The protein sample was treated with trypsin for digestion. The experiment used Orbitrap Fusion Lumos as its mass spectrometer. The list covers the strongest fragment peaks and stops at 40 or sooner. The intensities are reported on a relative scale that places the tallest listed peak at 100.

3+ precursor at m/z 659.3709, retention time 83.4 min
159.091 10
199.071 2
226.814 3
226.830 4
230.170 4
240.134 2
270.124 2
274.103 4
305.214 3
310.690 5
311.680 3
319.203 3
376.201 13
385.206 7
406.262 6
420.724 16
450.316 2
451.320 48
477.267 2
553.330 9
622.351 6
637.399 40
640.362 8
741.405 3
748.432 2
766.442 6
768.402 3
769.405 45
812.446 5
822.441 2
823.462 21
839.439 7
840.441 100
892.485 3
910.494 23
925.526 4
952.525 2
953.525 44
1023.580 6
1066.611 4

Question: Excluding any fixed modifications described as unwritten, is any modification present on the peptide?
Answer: Yes, the peptide carries a TMTpro tag on the N-terminus and a TMTpro tag on K12.

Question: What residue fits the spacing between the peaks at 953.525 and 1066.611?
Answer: The gap comes to 113.086. The residue that fits is leucine or isoleucine (L/I), residue mass 113.084.

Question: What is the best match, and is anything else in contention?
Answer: (+304.21)-TFSEAIISGEWK(+304.21)
Confidence: 99%

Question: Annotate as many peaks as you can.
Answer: 159.091 (imm(W)); 274.103 (int. SGE); 305.214 (intact tag); 310.690 (y2-NH3(2+)); 319.203 (y2(2+)); 406.262 (b1); 451.320 (y1); 553.330 (b2); 622.351 (b3-H2O); 637.399 (y2); 640.362 (b3); 741.405 (a4); 748.432 (y3-H2O); 766.442 (y3); 769.405 (b4); 812.446 (a5); 823.462 (y4); 840.441 (b5); 892.485 (y5-H2O); 910.494 (y5); 925.526 (a6); 953.525 (b6); 1023.580 (y6); 1066.611 (b7)